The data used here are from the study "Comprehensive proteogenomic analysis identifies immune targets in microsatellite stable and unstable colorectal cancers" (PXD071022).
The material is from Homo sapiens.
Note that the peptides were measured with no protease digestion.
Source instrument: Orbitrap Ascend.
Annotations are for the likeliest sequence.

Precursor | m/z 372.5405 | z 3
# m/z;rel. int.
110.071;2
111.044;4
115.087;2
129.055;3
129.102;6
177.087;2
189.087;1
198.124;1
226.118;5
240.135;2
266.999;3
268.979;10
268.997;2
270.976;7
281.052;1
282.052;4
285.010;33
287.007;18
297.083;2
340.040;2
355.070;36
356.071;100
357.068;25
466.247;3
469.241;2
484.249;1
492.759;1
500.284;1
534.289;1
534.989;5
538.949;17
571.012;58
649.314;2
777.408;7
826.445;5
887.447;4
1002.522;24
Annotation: y2 at 177.09 | y5 at 534.29 | y6 at 649.31 | y7 at 777.41 | y9 at 1002.52 | y8-H2O at 887.45 | y9-H2O 2+ at 492.76
Ranking:
  LPQKDQKTSA 90%
Modified residues: none | Chemical formula: C47H82N14O17 | Calculated mass: 1114.5982 Da | Matched intensity: 10% | Bonds covered: 5 of 9 | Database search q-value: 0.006 | Protein: Zinc finger protein 40 (HIVEP1, P15822) | Residues: 1955-1964 | Observed mass: 1114.600 Da | Stretches of unproven order: P2-Q3, Q6-T8, S9-A10